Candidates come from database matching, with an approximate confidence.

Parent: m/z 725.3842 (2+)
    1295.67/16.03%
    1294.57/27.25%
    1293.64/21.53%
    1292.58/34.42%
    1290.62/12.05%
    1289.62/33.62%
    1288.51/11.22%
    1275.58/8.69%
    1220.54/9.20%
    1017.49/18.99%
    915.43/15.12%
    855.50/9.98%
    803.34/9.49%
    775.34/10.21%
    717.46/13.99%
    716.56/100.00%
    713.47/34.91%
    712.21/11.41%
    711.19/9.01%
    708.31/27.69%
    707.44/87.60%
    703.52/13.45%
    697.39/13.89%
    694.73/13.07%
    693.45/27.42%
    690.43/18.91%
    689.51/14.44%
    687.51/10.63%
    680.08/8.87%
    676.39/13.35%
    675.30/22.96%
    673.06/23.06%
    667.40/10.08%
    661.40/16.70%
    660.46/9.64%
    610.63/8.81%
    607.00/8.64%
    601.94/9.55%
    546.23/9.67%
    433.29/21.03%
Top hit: (tmtpro)-QLEQQQSER
Confidence: 98%
Chemical formula: C53[13C]7H101N17[15N]2O22
Intensity explained: 27%
Cleavages seen: 5 of 8
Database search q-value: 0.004
Source protein: Intermediate filament family orphan 2 (IFFO2, Q5TF58)
Organism: Homo sapiens
Precursor neutral mass: 1448.754 Da
Residues the ladder does not order: Q5-E8
Identified fragments: {"y6": 775.34, "y8": 1017.49, "b1": 433.29, "b2": 546.23, "b3": 675.30, "b4": 803.34, "b8": 1275.58, "precursor-H2O²⁺": 716.56, "b3+i": 676.39}

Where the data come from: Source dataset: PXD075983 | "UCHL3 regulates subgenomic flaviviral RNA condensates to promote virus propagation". Species sampled: Homo sapiens. Conditions of this sample: strain: HEK293; material: streptavidin pulldown of cell lysate; extract: biotinylated proteins (BASU proximity labelling, streptavidin enrichment); mixed conditions: ZIKV sfRNA-BoxB or control RNA motif, Zika virus or mock infection. Digestion: trypsin. Spectra from Q Exactive HF, fragmentation method CID. The fragment scans are low resolution (about ±0.5 m/z).